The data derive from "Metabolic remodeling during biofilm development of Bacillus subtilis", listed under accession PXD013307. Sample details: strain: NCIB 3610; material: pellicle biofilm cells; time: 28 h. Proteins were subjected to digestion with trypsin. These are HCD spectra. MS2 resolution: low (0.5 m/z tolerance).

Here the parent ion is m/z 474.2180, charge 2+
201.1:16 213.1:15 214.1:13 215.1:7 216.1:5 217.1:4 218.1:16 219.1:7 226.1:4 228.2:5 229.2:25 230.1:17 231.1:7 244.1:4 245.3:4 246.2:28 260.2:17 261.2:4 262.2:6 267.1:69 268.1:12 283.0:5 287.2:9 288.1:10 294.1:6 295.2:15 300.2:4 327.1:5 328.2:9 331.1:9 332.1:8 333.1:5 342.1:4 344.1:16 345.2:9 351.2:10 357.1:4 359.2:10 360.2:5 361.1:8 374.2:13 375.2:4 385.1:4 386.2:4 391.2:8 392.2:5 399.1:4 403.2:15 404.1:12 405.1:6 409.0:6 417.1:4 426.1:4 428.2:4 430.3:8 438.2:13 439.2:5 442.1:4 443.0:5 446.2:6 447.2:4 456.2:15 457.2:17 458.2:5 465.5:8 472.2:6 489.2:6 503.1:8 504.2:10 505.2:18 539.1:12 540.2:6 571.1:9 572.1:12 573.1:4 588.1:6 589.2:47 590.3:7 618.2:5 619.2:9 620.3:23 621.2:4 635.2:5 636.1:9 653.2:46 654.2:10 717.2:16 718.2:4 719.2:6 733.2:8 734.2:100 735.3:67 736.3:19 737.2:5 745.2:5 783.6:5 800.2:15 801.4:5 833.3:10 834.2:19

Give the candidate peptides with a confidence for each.
1) FFNTSGM[+15.9949]K (very high)

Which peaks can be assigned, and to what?
a2 at 267.1 | y2 at 294.1 | b2 at 295.2 | y3 at 351.2 | b3 at 409.0 | y4 at 438.2 | y4 iso1 at 439.2 | y5 at 539.1 | y5 iso1 at 540.2 | y6-H2O at 635.2 | b6-H2O or y6-NH3 at 636.1 | y6 at 653.2 | y7 at 800.2

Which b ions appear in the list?
b2 and b3.

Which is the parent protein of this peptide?
Uncharacterized protein YusI (yusI, O32175), residues 57 to 64.

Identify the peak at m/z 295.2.
That peak, m/z 295.2, is b2: the first 2 residues (FF), charge 1+.

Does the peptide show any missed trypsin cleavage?
There are none.